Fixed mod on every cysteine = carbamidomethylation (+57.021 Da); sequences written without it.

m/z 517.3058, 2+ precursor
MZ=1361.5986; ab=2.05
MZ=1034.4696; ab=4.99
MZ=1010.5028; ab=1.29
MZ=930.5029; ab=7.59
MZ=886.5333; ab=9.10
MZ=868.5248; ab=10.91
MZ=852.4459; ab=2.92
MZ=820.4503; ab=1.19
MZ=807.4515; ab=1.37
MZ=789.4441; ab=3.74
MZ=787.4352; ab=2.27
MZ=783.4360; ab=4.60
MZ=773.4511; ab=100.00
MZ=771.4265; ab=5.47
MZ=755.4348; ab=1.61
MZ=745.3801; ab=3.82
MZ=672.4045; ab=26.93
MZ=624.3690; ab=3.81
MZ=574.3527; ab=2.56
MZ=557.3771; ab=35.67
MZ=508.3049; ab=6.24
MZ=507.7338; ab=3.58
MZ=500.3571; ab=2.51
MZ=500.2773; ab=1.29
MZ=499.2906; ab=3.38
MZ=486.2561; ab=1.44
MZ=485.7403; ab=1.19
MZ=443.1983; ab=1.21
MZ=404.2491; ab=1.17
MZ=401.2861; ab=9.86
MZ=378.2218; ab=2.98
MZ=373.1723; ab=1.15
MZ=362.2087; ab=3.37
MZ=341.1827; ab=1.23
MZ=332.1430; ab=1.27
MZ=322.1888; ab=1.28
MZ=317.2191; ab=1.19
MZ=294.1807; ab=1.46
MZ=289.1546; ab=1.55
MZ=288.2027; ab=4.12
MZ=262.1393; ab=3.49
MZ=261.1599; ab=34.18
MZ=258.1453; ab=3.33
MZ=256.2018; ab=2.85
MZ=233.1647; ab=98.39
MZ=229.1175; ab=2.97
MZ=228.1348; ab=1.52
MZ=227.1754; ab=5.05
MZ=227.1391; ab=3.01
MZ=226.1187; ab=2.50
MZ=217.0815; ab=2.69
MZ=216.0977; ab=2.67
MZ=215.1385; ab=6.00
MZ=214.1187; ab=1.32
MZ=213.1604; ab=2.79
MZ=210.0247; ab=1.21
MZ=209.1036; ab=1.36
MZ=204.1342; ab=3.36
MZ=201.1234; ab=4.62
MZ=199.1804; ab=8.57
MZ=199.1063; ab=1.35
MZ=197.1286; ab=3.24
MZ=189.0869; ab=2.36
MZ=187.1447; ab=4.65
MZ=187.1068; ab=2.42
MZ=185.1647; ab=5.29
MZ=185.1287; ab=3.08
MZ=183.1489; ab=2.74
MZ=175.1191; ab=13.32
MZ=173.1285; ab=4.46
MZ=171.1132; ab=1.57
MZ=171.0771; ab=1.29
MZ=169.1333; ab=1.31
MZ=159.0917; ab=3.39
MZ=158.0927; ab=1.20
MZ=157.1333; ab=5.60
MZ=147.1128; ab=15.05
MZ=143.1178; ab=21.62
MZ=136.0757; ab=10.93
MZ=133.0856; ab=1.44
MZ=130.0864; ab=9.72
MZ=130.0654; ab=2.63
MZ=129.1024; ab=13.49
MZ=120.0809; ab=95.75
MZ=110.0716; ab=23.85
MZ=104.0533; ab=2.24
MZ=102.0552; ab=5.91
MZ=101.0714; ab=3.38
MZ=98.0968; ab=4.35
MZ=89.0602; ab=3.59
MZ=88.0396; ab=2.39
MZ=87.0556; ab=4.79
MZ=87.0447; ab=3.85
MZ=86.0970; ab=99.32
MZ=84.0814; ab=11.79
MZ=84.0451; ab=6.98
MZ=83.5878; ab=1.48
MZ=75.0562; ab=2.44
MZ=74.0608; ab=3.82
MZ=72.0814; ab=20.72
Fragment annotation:
y1+	175.1191
y2+	288.2027
y3+	401.2861
y4+	500.3571
y5+	557.3771
y6+	672.4045
y7+	773.4511
y8+	886.5333
b2+	261.1599
b3+	362.2087
y1-NH3+	158.0927
y7-H2O+	755.4348
y7-H2O++	378.2218
y8-H2O+	868.5248
a2+	233.1647
p-H2O++	508.3049
internal VL-CO	185.1647
internal LT-CO	187.1447
internal TD-CO	189.0869
internal LT-H2O	197.1286
internal LI-CO	199.1804
internal VL	213.1604
internal LT	215.1385
internal TD	217.0815
internal LI	227.1754
internal TDGV	373.1723
immonium V	72.0814
immonium T	74.0608
immonium L/I	86.0970
immonium D	88.0396
immonium F	120.0809
Peptide candidates: {"FLTDGVLIR": "99%"}
Formula: C48H80N12O13
Calculated mass: 1032.5968 Da
Precursor error: +0.3 ppm
Bond coverage: 8 of 8
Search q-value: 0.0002
Taxon: Arabidopsis thaliana
Observed mass: 1032.597 Da
Residues whose order the peaks leave open: none

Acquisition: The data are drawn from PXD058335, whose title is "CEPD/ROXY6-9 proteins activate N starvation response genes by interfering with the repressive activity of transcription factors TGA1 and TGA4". Organism: Arabidopsis thaliana. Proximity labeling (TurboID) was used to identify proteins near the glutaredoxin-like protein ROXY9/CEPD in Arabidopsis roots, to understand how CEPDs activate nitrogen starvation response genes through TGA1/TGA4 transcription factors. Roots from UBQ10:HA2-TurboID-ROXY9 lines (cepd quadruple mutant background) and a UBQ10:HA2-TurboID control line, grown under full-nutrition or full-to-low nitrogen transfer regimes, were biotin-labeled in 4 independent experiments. Sample conditions: strain: Col-0; material: root; treatment: biotin 150 µM, 1 h; extract: streptavidin pull-down of biotinylated proteins. The sample was digested using trypsin. Mass spectrometer used: Q Exactive HF. The peak lists were processed by MaxQuant, which moves fragments of known charge to their 1+ m/z.